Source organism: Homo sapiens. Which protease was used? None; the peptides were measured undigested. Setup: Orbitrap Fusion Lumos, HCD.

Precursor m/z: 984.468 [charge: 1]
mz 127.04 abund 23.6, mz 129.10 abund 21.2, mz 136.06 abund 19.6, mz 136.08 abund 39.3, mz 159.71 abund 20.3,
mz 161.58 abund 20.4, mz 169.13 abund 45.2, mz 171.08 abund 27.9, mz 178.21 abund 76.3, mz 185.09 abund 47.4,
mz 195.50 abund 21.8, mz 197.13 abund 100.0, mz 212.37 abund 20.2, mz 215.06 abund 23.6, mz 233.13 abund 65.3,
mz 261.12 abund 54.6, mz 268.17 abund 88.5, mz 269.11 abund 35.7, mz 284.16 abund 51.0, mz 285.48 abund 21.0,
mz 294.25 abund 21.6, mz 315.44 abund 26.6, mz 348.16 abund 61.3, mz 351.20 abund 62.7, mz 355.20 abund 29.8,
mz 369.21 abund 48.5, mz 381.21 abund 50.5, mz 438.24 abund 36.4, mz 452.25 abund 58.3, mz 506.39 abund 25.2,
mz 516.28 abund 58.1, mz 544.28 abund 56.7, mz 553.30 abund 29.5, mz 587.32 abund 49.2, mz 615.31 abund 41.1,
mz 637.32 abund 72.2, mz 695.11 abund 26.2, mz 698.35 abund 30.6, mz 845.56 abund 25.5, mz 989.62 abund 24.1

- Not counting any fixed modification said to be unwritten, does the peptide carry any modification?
  No, none to report.

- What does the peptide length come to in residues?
  Its length is 9 residues.

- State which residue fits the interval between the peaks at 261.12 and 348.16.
  Observed difference: 87.04. Matching residue: serine (S). Residue mass: 87.03.

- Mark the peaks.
  * 269.11 = y(2)
* 637.32 = y(6)
* 261.12 = b(2)
* 348.16 = b(3)
* 544.28 = b(5)
* 615.31 = b(6)
* 698.35 = b(7)-18
* 233.13 = a(2)
* 516.28 = a(5)
* 587.32 = a(6)
* 268.17 = internal PVA
* 284.16 = internal SPV
* 355.20 = internal SPVA
* 369.21 = internal PVAT
* 381.21 = internal PSPV
* 452.25 = internal PSPVA
* 553.30 = internal PSPVAT
* 136.08 = Y immonium

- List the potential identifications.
  YPSPVATSY 0.99